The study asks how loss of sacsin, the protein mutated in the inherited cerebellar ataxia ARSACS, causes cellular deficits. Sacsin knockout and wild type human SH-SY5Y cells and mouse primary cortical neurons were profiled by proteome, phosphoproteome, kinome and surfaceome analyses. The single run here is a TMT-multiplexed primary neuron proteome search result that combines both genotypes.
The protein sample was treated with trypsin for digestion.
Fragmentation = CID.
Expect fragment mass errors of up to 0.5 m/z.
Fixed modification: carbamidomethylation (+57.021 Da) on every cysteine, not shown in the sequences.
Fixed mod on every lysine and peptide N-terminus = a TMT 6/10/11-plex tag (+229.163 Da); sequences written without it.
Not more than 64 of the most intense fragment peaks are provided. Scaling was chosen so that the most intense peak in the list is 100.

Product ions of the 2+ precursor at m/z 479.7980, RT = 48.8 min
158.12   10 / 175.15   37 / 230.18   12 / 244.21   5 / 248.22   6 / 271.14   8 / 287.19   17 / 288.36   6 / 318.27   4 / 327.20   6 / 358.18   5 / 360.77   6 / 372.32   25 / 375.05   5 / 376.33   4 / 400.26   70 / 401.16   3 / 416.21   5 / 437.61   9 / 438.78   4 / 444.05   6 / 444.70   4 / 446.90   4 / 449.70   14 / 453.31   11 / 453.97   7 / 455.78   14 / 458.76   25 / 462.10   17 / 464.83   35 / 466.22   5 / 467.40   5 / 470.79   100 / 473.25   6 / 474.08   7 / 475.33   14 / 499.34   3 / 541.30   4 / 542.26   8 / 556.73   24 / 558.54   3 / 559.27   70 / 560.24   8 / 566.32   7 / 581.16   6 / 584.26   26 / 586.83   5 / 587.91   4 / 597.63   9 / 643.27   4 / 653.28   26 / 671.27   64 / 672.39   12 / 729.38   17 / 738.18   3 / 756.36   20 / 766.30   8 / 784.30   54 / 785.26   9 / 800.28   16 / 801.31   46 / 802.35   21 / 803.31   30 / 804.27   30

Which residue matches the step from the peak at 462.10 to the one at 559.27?
The spacing comes out at 97.17. That corresponds to proline (P), residue mass 97.05.

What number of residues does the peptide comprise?
A total of 7 residues.

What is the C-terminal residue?
Arginine [R].

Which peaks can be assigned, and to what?
175.15: y1 +R; 375.05: y3 +SL; 462.10: y4 +S; 559.27: y5 +P; 287.19: b1 +G; 400.26: b2 +I; 584.26: b4 +PS; 671.27: b5 +S; 784.30: b6 +L; 158.12: y1-NH3; 358.18: y3-NH3; 541.30: y5-H2O; 542.26: y5-NH3; 566.32: b4-H2O; 653.28: b5-H2O; 766.30: b6-H2O; 372.32: a2; 271.14: y2-NH3 or y5-H2O 2+; 470.79: prec-H2O 2+; 401.16: b2 M+1; 560.24: y5 M+1; 785.26: b6 M+1

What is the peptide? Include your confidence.
GIPSSLR, probability 99%

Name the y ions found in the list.
y1, y3, y4 and y5.